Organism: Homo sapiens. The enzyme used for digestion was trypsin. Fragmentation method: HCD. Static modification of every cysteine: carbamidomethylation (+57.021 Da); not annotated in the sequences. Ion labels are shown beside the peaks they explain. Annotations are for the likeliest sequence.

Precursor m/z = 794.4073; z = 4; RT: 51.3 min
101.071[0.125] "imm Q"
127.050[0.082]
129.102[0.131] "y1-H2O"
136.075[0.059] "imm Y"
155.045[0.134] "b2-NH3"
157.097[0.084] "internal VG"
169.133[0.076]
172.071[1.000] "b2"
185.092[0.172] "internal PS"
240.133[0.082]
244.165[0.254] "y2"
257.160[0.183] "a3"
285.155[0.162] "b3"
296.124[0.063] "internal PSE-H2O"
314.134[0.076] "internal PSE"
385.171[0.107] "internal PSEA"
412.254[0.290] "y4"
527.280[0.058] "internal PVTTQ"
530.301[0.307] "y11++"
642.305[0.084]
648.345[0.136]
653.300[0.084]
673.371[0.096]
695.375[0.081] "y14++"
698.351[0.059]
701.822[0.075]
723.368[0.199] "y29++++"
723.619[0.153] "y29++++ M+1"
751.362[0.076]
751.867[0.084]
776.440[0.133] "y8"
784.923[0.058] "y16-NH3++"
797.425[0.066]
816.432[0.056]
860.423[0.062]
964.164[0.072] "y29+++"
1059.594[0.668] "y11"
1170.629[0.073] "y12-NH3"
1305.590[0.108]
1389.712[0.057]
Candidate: GNIPSEASGLYKGGEEPVTTQPSVGHAVPAPK
Reliability: low